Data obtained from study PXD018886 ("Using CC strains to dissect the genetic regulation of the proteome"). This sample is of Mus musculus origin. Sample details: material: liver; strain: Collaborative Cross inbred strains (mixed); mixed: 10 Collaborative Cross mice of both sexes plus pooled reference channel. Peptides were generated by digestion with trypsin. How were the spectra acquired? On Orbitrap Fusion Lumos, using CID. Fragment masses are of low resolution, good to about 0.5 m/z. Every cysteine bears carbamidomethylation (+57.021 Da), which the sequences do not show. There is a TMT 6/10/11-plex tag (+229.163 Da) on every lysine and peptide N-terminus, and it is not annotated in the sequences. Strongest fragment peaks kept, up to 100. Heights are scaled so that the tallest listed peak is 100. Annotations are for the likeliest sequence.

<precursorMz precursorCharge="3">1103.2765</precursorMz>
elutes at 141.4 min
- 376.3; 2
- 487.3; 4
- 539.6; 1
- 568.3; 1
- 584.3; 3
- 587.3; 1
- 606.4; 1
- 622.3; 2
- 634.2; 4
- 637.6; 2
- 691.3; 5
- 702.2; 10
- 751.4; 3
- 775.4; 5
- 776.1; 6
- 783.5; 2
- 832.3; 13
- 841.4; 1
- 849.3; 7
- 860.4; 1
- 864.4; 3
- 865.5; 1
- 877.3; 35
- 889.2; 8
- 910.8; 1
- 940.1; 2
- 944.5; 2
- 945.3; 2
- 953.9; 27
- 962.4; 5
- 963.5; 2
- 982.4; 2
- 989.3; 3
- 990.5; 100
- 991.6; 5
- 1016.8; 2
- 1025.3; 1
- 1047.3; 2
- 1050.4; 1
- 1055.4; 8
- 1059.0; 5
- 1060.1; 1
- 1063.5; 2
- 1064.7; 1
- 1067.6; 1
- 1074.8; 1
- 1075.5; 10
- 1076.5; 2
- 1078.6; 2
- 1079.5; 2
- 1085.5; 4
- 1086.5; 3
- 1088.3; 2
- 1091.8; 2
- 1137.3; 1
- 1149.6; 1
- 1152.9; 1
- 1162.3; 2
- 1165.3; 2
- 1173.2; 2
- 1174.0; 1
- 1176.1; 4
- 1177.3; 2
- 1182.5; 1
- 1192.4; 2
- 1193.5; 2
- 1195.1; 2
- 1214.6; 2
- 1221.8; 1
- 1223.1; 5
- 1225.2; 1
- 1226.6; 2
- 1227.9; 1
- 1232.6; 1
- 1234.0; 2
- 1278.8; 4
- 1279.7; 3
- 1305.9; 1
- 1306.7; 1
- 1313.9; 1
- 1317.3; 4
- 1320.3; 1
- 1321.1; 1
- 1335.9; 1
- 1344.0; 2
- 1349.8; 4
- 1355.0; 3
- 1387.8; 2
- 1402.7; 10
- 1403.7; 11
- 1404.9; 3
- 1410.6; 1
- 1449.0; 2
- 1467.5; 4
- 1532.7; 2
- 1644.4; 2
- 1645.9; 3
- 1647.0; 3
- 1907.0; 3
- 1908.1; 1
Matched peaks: b8++ or y10++ 702.2, y4 751.4, b9++ 775.4, b10++ 832.3, y5 864.4, y5 isotope 865.5, b11++ 889.2, b12++ or y14++ 953.9, y7 1078.6, b16++ 1173.2, b19++ 1344.0, y10 or b8 1402.7, y12 1645.9, y12 isotope 1647.0
Ranking:
1) KPLISFEEFINEPLNDVLEMDK	almost certain, 99%
Mods: only the fixed ones; Elemental formula: C143[13C]12H246N29[15N]3O44S; Monoisotopic mass: 3306.8030 Da; Precursor error: +1.4 ppm; Matched intensity: 21%; Cleavages seen: 8 of 21; Measured neutral mass: 3306.808 Da; Stretches of unproven order: K1-F9, E12-N15, M20-K22